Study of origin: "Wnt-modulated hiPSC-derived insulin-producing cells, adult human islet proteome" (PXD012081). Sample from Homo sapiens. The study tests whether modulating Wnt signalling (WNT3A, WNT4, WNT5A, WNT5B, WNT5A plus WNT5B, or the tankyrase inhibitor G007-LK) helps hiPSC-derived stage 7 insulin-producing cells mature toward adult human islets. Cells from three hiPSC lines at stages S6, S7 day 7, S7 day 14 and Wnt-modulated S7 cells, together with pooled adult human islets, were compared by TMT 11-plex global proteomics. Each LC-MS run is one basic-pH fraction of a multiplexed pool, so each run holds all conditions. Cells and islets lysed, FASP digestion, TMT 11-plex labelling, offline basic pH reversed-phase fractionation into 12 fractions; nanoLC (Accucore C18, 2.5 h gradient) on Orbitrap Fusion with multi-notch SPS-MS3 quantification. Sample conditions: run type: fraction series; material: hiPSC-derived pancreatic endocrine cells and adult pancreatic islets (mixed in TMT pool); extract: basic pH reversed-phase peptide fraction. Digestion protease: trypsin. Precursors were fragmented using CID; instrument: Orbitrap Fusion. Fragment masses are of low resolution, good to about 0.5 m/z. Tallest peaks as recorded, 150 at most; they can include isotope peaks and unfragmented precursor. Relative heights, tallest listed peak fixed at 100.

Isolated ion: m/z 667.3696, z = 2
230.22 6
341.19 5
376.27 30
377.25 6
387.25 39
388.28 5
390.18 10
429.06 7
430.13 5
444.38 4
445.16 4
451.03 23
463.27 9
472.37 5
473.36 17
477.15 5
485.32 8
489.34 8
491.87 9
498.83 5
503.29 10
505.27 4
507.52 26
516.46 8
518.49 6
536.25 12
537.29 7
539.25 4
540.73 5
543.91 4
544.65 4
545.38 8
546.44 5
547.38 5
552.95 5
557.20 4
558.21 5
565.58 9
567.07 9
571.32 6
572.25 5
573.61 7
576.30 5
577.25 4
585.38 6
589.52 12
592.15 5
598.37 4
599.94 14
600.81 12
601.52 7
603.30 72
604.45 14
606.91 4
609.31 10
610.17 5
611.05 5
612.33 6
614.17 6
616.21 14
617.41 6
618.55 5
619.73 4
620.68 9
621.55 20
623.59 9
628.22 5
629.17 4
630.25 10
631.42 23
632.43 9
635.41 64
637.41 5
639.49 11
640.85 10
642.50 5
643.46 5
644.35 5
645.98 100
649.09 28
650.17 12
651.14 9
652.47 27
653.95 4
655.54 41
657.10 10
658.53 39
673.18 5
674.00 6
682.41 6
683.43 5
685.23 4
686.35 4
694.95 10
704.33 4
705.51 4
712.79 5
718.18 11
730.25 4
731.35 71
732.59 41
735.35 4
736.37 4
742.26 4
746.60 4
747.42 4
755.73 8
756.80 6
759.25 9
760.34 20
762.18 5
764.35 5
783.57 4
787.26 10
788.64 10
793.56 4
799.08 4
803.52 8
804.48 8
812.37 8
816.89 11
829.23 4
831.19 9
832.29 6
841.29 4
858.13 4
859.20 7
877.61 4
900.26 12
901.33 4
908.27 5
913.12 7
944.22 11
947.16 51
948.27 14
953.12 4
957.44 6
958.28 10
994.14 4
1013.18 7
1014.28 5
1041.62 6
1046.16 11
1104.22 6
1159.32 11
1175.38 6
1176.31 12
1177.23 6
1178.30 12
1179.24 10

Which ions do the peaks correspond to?
387.25	y3+ +VLR
603.30	y5+ +TD
390.18	b1+ +[TMT6plex]-C[Carbamidomethyl]
503.29	b2+ +L
616.21	b3+ +L
731.35	b4+ +D
598.37	b3-H2O+
658.53	precursor-H2O++
388.28	y3+ isotope
604.45	y5+ isotope

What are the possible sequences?
[TMT6plex]-C[Carbamidomethyl]LLDTDVLR 99%

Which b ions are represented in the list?
b1, b2, b3 and b4.